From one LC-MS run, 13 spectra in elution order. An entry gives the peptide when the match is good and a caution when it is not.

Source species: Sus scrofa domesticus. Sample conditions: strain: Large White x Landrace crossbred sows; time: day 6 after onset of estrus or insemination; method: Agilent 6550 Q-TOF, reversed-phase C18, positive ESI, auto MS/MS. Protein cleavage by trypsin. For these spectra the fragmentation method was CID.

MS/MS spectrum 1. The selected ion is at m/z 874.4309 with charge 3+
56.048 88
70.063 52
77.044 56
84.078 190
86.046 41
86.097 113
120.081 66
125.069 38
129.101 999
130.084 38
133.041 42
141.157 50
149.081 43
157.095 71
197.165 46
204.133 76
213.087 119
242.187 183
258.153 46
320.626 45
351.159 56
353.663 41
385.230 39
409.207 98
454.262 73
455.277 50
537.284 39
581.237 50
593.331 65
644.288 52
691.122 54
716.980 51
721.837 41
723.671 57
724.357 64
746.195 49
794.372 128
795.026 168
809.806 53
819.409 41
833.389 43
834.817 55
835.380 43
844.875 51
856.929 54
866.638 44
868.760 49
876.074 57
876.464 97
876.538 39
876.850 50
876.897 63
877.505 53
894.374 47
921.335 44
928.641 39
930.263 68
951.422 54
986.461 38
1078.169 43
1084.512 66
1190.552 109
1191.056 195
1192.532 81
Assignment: LKPDPVALC(cam)ADFQEDEQKFWGK
Chance of being right: 0.90
Calculated mass: 2620.2632 Da
Error: +2.9 ppm
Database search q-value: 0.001
Precursor neutral mass: 2620.271 Da
Order taken from the database: L1-K2, P3-D4, P5-V6, A7-L8, C9-K18, F19-W20, G21-K22
Peak annotations:
70.063	P immonium
86.097	L/I immonium
120.081	F immonium
129.101	y(1)-H2O+
130.084	y(1)-NH3+
204.133	y(2)+
242.187	b(2)+
454.262	b(4)+
537.284	y(4)+
868.760	precursor-NH3+++
894.374	y(14)++
986.461	y(16)++
1084.512	y(18)++
1190.552	y(20)++
1191.056	y(20)++ isotope

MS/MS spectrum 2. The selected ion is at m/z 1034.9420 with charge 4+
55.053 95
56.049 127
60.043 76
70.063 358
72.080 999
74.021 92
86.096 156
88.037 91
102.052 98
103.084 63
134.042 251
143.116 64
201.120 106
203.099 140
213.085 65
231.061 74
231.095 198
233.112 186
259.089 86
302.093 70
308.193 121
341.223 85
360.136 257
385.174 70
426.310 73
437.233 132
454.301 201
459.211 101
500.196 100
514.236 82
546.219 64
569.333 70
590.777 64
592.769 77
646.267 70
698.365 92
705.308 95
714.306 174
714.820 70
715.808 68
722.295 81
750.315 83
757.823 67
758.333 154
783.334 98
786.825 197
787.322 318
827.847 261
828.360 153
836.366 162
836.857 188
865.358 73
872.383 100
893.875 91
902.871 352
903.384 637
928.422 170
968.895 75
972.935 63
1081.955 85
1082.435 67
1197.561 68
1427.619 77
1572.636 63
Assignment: LGLGIDEDDPTADDSSAAVTEEMPPLEGDDDTSRMEEVD
Chance of being right: 0.90
Calculated mass: 4135.7369 Da
Error: +0.5 ppm
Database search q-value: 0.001
Precursor neutral mass: 4135.739 Da
Order taken from the database: L1-G4, P10-A12, S15-M23, P24-T32, S33-E37
Peak annotations:
60.043	S immonium
70.063	P immonium
72.080	V immonium
86.096	L/I immonium
134.042	y(1)+
143.116	a(2)+
233.112	y(2)+
308.193	internal-PPL
341.223	b(4)+
360.136	internal-TEE
454.301	b(5)+
459.211	internal-VTEE
500.196	internal-PTADD
569.333	b(6)+
698.365	b(7)+
865.358	y(7)+
893.875	y(16)-H2O++
902.871	y(16)++
928.422	b(9)+
1197.561	b(12)+
1427.619	b(14)+

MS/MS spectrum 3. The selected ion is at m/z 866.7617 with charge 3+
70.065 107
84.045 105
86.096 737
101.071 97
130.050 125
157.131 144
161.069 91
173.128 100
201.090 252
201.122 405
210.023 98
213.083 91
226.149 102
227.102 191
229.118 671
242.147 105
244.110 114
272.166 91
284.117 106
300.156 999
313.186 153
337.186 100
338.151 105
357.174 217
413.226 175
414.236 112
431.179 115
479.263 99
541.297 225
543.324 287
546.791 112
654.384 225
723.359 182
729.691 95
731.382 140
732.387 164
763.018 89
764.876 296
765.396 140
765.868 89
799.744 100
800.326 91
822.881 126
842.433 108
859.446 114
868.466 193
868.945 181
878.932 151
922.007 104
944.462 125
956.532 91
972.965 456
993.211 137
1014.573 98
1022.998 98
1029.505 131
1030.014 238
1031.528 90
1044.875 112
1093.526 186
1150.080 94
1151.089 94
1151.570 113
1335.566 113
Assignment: DLAIQLGMLDPAEKDEQGMPVTAR
Chance of being right: 0.90
Calculated mass: 2597.2829 Da
Error: -7.6 ppm
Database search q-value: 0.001
Precursor neutral mass: 2597.263 Da
Order taken from the database: D1-L2, L9-D10, P11-E16, G18-M19, P20-R24
Peak annotations:
70.065	P immonium
84.045	E-H2O immonium
86.096	L/I immonium
101.071	Q immonium
201.122	a(2)+
229.118	b(2)+
272.166	y(5)++
300.156	b(3)+
313.186	internal-AIQ
541.297	b(5)+
543.324	y(5)+
654.384	b(6)+
731.382	y(7)+
764.876	y(14)++
842.433	b(8)+
859.446	y(8)+
878.932	y(16)++
944.462	y(17)++
972.965	y(18)++
1029.505	y(19)++
1030.014	y(19)++ isotope
1093.526	y(20)++
1150.080	y(21)++

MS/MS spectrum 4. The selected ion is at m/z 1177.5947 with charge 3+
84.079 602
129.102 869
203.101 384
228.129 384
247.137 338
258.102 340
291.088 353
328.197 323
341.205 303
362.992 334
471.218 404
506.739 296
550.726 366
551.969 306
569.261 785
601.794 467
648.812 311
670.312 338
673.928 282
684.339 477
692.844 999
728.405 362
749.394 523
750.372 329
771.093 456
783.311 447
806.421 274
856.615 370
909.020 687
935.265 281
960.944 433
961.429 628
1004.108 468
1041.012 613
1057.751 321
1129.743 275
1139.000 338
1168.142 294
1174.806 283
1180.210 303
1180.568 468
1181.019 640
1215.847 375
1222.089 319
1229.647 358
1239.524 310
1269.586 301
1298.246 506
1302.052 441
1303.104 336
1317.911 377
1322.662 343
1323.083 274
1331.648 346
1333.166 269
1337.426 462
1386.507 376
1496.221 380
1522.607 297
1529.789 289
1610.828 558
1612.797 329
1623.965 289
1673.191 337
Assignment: KAGTQELDDQVQAILPDEQVLSEEEIDENFK
Chance of being right: 0.60
Also possible: other, probability 0.40
Precursor neutral mass: 3529.762 Da
Peak annotations:
129.102	y(1)-H2O+
471.218	b(9)-NH3++
648.812	b(12)-NH3++
684.339	b(13)-NH3++
692.844	b(13)++
728.405	b(7)+
749.394	b(14)++
960.944	y(16)++
1239.524	y(10)+
1610.828	b(15)+

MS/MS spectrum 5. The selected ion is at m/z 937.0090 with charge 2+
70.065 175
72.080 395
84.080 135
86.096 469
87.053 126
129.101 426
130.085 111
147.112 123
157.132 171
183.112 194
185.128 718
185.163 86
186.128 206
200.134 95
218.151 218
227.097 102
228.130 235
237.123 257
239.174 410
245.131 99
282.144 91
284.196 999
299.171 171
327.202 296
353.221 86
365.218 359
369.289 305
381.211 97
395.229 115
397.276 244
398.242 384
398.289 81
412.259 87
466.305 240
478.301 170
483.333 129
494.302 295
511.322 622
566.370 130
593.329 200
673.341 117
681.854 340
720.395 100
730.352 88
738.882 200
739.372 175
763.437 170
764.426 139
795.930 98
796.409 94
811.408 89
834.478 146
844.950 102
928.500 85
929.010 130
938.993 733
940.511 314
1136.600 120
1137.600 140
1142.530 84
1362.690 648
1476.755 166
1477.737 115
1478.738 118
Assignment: LAVLNPESNTAGLDIFAK
Chance of being right: 0.99
Calculated mass: 1871.9993 Da
Error: +2.2 ppm
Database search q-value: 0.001
Protein match: Chloride intracellular channel protein (CLIC1, A0A8D1K116)
Species: Sus scrofa
Precursor neutral mass: 1872.003 Da
Order taken from the database: L1-A2, P6-E7, S8-T10, G12-L13
Peak annotations:
70.065	P immonium
72.080	V immonium
84.080	K-NH3 immonium
86.096	L/I immonium
129.101	y(1)-H2O+
130.085	y(1)-NH3+
147.112	y(1)+
157.132	a(2)+
185.128	b(2)+
218.151	y(2)+
284.196	b(3)+
327.202	internal-VLN
365.218	y(3)+
397.276	b(4)+
398.242	internal-AVLN
478.301	y(4)+
483.333	a(5)+
494.302	b(5)-NH3+
511.322	b(5)+
593.329	y(5)+
673.341	y(13)-NH3++
681.854	y(13)++
720.395	b(7)-NH3+
730.352	y(14)-NH3++
738.882	y(14)++
763.437	y(7)+
834.478	y(8)+
844.950	y(16)++
928.500	precursor-NH3++
929.010	precursor-NH3++ isotope
1136.600	y(11)+
1137.600	y(11)+ isotope
1362.690	y(13)+
1476.755	y(14)+

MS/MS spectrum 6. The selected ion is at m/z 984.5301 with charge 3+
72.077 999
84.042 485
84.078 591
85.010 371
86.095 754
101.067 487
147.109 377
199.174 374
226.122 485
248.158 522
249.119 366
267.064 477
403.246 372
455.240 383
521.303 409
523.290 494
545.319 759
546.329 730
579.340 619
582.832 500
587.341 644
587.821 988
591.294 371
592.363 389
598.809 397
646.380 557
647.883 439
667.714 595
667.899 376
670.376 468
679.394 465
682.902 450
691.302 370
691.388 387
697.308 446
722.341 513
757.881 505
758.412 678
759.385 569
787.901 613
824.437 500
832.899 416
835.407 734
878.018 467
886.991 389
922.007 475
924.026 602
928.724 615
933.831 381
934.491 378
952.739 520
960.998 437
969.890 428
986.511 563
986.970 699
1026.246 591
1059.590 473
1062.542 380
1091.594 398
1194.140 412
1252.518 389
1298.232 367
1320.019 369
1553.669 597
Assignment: VSPKPAVVETVTTAGPQQVQVLMDEVTK
Chance of being right: 0.60
Also possible: other, probability 0.40
Precursor neutral mass: 2950.568 Da
Peak annotations:
86.095	L/I immonium
147.109	y(1)+
248.158	y(2)+
545.319	b(11)-H2O++
591.294	y(5)+
722.341	y(6)+
757.881	y(13)++
835.407	y(7)+
886.991	b(18)-H2O++
934.491	y(8)+
1062.542	y(9)+

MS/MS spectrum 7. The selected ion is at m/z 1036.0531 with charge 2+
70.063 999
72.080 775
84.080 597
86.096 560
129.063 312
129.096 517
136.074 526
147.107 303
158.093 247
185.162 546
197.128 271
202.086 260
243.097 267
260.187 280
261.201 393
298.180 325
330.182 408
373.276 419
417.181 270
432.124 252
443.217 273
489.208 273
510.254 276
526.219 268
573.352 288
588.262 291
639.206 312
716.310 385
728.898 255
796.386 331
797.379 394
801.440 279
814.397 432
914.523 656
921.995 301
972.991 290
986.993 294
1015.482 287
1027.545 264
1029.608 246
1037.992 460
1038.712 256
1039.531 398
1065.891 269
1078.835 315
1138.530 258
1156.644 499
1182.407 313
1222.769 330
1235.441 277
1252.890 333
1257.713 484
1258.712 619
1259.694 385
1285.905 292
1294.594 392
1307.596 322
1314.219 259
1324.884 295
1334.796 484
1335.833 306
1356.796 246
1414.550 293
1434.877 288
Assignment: IVDNSDAVTEILNNAELLK
Chance of being right: 0.90
Calculated mass: 2070.0845 Da
Error: +3.5 ppm
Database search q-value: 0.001
Precursor neutral mass: 2070.092 Da
Order taken from the database: I1-A7, E10-I11, A15-E16, L17-K19
Peak annotations:
72.080	V immonium
84.080	K-NH3 immonium
86.096	L/I immonium
185.162	a(2)+
373.276	y(3)+
573.352	y(5)+
796.386	b(8)-H2O+
797.379	b(8)-NH3+
801.440	y(7)+
814.397	b(8)+
914.523	y(8)+
1027.545	precursor-NH3++
1156.644	y(10)+
1257.713	y(11)+
1258.712	y(11)+ isotope
1356.796	y(12)+

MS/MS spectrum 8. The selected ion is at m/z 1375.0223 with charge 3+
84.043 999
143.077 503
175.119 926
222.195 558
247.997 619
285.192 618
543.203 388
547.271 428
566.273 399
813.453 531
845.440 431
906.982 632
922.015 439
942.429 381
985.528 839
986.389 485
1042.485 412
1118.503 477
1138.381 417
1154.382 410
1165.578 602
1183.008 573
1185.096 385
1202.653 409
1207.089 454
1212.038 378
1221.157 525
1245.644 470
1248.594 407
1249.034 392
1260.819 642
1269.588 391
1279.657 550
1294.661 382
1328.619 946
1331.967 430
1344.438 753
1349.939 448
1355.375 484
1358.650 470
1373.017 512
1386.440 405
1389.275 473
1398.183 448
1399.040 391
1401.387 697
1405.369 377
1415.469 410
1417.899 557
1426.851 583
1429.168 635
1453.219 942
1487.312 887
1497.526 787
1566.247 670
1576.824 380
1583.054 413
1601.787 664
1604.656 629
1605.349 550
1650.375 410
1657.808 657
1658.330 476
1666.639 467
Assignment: STIYC(cam)NAIAQGGQDQWDFAWGQLQQAQLVNEADKLR
Chance of being right: 0.60
Also possible: other, probability 0.40
Precursor neutral mass: 4122.045 Da
Peak annotations:
175.119	y(1)+
813.453	y(14)++
845.440	y(7)+
1165.578	y(20)++

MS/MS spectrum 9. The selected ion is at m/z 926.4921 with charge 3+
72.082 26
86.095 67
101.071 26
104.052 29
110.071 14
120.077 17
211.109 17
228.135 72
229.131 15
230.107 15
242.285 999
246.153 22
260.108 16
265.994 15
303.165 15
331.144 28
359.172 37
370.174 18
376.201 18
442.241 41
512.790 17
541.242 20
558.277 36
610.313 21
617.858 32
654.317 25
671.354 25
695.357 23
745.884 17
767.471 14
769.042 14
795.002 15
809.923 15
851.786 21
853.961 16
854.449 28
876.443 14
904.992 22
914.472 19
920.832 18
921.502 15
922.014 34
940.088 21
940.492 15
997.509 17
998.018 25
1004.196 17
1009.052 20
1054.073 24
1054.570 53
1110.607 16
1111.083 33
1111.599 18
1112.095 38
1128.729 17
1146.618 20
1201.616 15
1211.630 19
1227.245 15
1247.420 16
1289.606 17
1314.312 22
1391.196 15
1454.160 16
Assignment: LNMQAILDATASQGEPIQELLVTHGK
Chance of being right: 0.90
Calculated mass: 2776.4429 Da
Error: +4.2 ppm
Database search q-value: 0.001
Protein match: Zinc finger MYND domain-containing protein 10 (ZMYND10, A0A8D0KFS8)
Species: Sus scrofa
Precursor neutral mass: 2776.454 Da
Order taken from the database: L1-N2, Q4-A5, D8-T10, A11-E15, P16-I17, Q18-E19, L20-V22, T23-K26
Peak annotations:
72.082	V immonium
86.095	L/I immonium
101.071	Q immonium
104.052	M immonium
110.071	H immonium
211.109	b(2)-NH3+
228.135	b(2)+
331.144	internal-MQA
359.172	b(3)+
442.241	y(4)+
512.790	y(9)++
541.242	b(5)-NH3+
558.277	b(5)+
617.858	y(11)++
654.317	b(6)-NH3+
671.354	b(6)+
767.471	y(7)+
809.923	y(15)-NH3++
853.961	y(16)++
997.509	y(19)++
998.018	y(19)++ isotope
1054.073	y(20)++
1054.570	y(20)++ isotope
1110.607	y(21)++
1201.616	y(23)-NH3++
1211.630	b(12)-H2O+

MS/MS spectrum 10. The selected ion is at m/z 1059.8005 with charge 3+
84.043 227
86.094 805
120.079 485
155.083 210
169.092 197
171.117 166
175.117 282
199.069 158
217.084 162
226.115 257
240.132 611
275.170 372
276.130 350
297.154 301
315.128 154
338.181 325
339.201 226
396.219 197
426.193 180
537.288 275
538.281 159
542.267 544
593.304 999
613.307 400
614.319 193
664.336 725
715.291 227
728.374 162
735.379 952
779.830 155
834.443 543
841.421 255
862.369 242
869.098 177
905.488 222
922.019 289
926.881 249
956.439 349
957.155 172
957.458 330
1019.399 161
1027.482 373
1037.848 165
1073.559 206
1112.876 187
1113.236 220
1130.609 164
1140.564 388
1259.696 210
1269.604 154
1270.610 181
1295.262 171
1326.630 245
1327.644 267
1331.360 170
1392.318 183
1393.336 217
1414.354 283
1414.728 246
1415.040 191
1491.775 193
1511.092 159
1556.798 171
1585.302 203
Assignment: GSLQPGHMYEMESEFQGELADDLAGFYR
Chance of being right: 0.90
Calculated mass: 3176.3856 Da
Error: -1.8 ppm
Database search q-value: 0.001
Precursor neutral mass: 3176.380 Da
Order taken from the database: G1-F15, D22-L23, G25-F26
Peak annotations:
84.043	E-H2O immonium
86.094	L/I immonium
120.079	F immonium
175.117	y(1)+
240.132	b(3)-H2O+
315.128	internal-QGE
338.181	y(2)+
339.201	internal-LQP
542.267	y(4)+
613.307	y(5)+
715.291	b(13)-H2O++
779.830	b(14)-H2O++
841.421	y(7)+
862.369	b(15)++
956.439	y(8)+
1019.399	b(18)++
1027.482	y(9)+
1140.564	y(10)+
1269.604	y(11)+
1270.610	y(11)+ isotope
1326.630	y(12)+
1327.644	y(12)+ isotope

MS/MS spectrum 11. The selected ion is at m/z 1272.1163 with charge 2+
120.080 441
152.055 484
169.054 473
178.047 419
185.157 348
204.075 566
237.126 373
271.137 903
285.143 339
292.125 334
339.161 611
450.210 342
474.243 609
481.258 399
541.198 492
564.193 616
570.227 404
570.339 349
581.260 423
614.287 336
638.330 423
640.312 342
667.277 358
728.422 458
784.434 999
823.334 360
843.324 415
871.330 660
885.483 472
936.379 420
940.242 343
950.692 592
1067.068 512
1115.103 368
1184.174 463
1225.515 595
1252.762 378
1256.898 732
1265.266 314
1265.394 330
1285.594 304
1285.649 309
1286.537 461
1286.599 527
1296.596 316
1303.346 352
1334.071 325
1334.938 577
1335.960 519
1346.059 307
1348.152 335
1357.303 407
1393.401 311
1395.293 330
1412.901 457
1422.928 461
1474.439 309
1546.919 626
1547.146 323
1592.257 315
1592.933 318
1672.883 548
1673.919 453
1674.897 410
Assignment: MFYDDAGAPISVMFLTPGVTPWK
Chance of being right: 0.60
Also possible: other, probability 0.40
Precursor neutral mass: 2542.218 Da
Peak annotations:
120.080	F immonium
784.434	y(7)+
871.330	b(8)+
885.483	y(8)+
1672.883	y(15)+

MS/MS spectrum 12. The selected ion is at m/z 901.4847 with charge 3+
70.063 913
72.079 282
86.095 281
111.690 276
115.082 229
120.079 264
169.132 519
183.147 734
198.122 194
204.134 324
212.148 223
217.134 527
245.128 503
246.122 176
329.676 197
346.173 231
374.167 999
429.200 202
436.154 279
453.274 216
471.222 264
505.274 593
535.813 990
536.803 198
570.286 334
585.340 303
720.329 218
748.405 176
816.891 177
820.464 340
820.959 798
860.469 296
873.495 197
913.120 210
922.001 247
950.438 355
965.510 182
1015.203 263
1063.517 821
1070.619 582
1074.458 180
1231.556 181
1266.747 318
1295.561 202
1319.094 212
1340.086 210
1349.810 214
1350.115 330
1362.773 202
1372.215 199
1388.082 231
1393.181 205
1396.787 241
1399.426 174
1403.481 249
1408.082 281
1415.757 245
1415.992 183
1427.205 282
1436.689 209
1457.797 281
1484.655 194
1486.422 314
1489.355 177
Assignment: YGIRDDMVLPFEPVPIIEIPGFGK
Chance of being right: 0.90
Calculated mass: 2701.4189 Da
Error: +4.9 ppm
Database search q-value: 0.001
Precursor neutral mass: 2701.432 Da
Order taken from the database: Y1-D6, M7-V8, P10-E12, P15-I19, P20-F22, G23-K24
Peak annotations:
70.063	P immonium
72.079	V immonium
86.095	L/I immonium
120.079	F immonium
204.134	y(2)+
374.167	internal-PFE
471.222	internal-PFEP
505.274	y(5)+
535.813	y(10)++
585.340	y(11)++
720.329	b(6)+
820.464	y(15)++
950.438	b(8)+
1063.517	b(9)+
1070.619	y(10)+
1266.747	y(12)+
1436.689	b(12)+

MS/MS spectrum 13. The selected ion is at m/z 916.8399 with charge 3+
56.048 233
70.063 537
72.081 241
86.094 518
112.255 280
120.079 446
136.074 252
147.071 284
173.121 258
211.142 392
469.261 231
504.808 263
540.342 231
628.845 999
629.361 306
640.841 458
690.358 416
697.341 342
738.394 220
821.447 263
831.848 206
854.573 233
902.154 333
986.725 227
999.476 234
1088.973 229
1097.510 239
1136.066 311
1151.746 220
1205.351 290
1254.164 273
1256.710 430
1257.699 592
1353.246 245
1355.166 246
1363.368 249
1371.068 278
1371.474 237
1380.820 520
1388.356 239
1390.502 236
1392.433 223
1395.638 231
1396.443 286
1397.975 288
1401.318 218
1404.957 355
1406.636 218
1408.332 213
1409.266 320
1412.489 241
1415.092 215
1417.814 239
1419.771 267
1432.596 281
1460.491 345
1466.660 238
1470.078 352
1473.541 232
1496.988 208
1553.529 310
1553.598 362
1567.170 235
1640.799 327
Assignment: LAQKVPTANLEDVLPLAEDVATILSK
Chance of being right: 0.60
Also possible: other, probability 0.40
Precursor neutral mass: 2747.498 Da
Peak annotations:
70.063	P immonium
72.081	V immonium
86.094	L/I immonium
540.342	b(5)+
640.841	b(12)++
738.394	b(14)-NH3++
1256.710	y(12)+